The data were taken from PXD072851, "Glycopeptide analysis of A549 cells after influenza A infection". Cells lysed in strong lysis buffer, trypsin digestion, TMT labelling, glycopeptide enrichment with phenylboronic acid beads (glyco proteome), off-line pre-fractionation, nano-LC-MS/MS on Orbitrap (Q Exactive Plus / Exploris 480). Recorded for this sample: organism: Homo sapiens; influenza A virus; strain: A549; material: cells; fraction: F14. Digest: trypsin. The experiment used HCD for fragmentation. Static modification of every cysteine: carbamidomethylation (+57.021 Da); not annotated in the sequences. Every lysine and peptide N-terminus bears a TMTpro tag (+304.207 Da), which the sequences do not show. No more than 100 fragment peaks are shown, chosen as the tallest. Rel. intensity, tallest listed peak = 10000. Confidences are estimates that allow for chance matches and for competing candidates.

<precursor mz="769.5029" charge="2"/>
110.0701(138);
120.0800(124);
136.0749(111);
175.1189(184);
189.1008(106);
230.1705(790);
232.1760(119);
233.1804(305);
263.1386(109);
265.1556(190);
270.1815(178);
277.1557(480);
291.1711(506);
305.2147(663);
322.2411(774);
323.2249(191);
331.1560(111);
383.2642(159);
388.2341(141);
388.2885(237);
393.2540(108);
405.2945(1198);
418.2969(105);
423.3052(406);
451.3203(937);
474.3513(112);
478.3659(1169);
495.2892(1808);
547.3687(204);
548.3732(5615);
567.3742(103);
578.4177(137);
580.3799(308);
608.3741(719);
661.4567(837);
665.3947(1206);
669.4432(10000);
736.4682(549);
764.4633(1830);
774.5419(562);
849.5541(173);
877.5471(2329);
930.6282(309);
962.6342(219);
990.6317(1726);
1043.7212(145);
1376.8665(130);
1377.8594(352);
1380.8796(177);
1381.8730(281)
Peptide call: W[+3.9949]LGVLLPK
Match probability: 90%
Other possibilities: nothing close
Molecular formula: C62[13C]14H126N12[15N]4O16; Theoretical neutral mass: 1536.9889 Da; Error: +1.5 ppm; Explained intensity: 51%; Backbone bonds with an ion: 7 of 7; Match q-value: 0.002; From protein: Beta-galactosidase (GLB1, P16278); Protein positions: 161-168; Organism: Homo sapiens; Observed mass: 1536.991 Da
Assignments:
270.1815 → int(LGV)
305.2147 → cleaved tag
383.2642 → int(LGVL)
451.3203 → y1
495.2892 → b1
548.3732 → y2
580.3799 → a2
608.3741 → b2
661.4567 → y3
665.3947 → b3
736.4682 → a4
764.4633 → b4
774.5419 → y4
849.5541 → a5
877.5471 → b5
930.6282 → y6
962.6342 → a6
990.6317 → b6
1043.7212 → y7